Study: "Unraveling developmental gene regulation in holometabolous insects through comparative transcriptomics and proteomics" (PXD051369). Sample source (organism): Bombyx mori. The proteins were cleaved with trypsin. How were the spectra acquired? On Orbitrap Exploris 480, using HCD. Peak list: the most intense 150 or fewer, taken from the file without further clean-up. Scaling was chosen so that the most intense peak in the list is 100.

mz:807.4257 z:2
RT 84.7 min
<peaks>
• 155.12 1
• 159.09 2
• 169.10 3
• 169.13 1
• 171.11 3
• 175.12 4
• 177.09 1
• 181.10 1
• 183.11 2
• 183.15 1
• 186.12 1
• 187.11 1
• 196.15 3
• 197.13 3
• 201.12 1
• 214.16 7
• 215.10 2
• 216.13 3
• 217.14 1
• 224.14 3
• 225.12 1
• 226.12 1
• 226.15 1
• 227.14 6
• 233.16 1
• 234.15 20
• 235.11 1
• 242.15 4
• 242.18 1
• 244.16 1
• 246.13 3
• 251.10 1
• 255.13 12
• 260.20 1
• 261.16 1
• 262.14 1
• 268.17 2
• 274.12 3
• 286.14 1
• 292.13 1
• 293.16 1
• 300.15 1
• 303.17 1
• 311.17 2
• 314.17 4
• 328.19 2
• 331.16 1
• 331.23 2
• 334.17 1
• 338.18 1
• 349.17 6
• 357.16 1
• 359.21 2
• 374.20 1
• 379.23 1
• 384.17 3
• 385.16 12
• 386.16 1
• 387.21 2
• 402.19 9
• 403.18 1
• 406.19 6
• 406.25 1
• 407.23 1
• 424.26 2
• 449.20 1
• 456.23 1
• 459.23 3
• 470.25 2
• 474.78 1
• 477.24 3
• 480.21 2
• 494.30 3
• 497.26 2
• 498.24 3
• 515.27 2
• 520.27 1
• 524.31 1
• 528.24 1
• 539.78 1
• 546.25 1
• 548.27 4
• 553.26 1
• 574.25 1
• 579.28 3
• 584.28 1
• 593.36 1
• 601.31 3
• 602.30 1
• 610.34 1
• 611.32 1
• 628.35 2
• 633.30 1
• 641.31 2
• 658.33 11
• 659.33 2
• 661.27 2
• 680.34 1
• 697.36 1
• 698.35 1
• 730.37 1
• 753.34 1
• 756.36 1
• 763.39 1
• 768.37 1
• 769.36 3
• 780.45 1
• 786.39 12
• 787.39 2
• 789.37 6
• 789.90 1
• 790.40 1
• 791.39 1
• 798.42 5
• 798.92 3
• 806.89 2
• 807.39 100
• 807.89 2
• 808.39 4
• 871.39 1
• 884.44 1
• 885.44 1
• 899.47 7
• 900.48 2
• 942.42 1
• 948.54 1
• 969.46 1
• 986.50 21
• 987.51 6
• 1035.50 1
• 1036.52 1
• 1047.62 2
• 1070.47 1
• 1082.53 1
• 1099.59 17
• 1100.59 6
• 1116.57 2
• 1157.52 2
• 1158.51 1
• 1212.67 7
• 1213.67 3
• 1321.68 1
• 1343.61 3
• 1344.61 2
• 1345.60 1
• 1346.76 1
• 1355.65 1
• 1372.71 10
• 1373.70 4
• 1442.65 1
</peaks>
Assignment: QLC[Carbamidomethyl]ILSIQGPNSQR - almost certain
Modifications: carbamidomethylation on C3; Molecular formula: C67H116N22O22S; Calculated monoisotopic mass: 1612.8355 Da; Precursor mass error: +0.8 ppm; Intensity explained: 37%; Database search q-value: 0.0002; Observed mass: 1612.837 Da
Fragment matches: 175.12: y1 | 601.31: y5 | 658.33: y6 | 786.39: y7 | 899.47: y8 | 986.50: y9 | 1099.59: y10 | 1212.67: y11 | 1372.71: y12 | 242.15: b2 | 515.27: b4 | 628.35: b5 | 584.28: y5-NH3 | 641.31: y6-NH3 | 769.36: y7-NH3 | 224.14: b2-H2O | 225.12: b2-NH3 | 384.17: b3-H2O | 385.16: b3-NH3 | 497.26: b4-H2O | 498.24: b4-NH3 | 610.34: b5-H2O | 611.32: b5-NH3 | 698.35: b6-NH3 | 214.16: a2 | 798.42: prec-H2O²⁺ | 183.11: internal-LS-H2O | 201.12: internal-LS | 246.13: internal-LC[Carbamidomethyl]-CO | 274.12: internal-LC[Carbamidomethyl] | 387.21: internal-LC[Carbamidomethyl]I | 386.16: b3-NH3+i | 659.33: y6+i | 787.39: y7+i | 798.92: prec-H2O²⁺+i | 900.48: y8+i | 987.51: y9+i | 1100.59: y10+i | 1213.67: y11+i | 1373.70: y12+i